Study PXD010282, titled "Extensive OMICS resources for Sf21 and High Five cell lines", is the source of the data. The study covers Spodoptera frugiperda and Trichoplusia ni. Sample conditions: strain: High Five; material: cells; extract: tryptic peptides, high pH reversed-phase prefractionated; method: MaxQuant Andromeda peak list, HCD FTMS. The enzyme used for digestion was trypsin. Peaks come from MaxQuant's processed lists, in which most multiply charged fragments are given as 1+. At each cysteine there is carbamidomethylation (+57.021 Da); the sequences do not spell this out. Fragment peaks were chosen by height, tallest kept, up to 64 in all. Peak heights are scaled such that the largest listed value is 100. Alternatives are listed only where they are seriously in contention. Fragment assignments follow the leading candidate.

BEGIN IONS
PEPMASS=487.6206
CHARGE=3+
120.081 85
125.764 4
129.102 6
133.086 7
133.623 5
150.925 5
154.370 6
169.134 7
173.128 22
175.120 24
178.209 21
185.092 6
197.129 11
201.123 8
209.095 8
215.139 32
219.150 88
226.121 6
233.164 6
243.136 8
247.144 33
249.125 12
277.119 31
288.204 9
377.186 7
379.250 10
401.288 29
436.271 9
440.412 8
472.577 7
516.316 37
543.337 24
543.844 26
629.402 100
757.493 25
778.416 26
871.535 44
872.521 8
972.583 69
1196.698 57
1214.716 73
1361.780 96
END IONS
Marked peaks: 629.402 y(5)+ | 1361.780 y(11)+ | 219.150 a(2)+ | 120.081 imm. F | 1214.716 y(10)+ | 972.583 y(8)+ | 1196.698 y(10)-H2O+ | 871.535 y(7)+ | 516.316 y(4)+ | 247.144 b(2)+ | 215.139 int. LT | 277.119 int. FE | 401.288 y(3)+ | 757.493 y(6)+ | 543.337 y(9)++ | 175.120 y(1)+ | 249.125 int. FE-CO | 197.129 int. LT-H2O | 379.250 y(6)++ | 288.204 y(2)+ | 436.271 y(7)++ | 243.136 int. EL
Peptide: VFELTNKLDLIR
Posterior probability: 0.99
PTMs: none
Chemical formula: C67H113N17O19
Theoretical neutral mass: 1459.8399 Da
Explained intensity: 82%
Cleavages seen: 11 of 11
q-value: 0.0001
Order not fixed by the main ion series: none